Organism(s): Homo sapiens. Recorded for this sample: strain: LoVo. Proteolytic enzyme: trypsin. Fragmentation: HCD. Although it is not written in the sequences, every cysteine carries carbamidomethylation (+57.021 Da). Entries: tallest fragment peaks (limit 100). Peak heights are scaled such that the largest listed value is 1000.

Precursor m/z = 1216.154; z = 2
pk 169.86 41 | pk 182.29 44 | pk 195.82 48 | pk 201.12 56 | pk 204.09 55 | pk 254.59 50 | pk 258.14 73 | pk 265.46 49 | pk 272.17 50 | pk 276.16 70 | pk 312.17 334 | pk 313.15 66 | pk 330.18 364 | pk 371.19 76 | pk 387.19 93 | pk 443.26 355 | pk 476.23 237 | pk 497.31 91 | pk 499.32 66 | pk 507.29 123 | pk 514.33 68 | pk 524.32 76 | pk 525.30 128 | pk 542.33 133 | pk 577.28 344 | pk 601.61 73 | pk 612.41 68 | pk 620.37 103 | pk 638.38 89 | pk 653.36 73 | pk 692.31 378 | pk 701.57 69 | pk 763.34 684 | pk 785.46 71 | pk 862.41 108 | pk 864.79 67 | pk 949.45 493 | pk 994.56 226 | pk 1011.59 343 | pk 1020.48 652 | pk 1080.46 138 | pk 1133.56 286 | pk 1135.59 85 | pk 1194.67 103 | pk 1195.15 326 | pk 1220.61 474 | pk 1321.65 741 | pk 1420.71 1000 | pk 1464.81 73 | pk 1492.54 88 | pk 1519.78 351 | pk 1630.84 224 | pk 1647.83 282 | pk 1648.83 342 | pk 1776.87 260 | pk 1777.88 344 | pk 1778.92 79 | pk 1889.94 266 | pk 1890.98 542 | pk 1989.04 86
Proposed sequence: [Carbamyl]-GTKLVLEQVVTSIASVADTAEEK - 0.80; or GTK[Carbamyl]LVLEQVVTSIASVADTAEEK - 0.15
Precursor neutral mass: 2430.293 Da
Peak annotations (first sequence):
- 201.12: internal VT
- 258.14: y(2)-H2O+
- 276.16: y(2)+
- 312.17: b(3)-H2O+
- 313.15: b(3)-NH3+
- 330.18: b(3)+
- 387.19: y(3)-H2O+
- 443.26: b(4)+
- 476.23: y(4)+
- 514.33: a(5)+
- 524.32: b(5)-H2O+
- 525.30: b(5)-NH3+
- 542.33: b(5)+
- 577.28: y(5)+
- 638.38: b(6)-NH3+
- 692.31: y(6)+
- 763.34: y(7)+
- 862.41: y(8)+
- 949.45: y(9)+
- 994.56: b(9)-NH3+
- 1011.59: b(9)+
- 1020.48: y(10)+
- 1133.56: y(11)+
- 1194.67: b(11)-NH3+
- 1220.61: y(12)+
- 1321.65: y(13)+
- 1420.71: y(14)+
- 1519.78: y(15)+
- 1630.84: y(16)-NH3+
- 1647.83: y(16)+
- 1648.83: y(16)+ isotope
- 1776.87: y(17)+
- 1777.88: y(17)+ isotope
- 1889.94: y(18)+
- 1989.04: y(19)+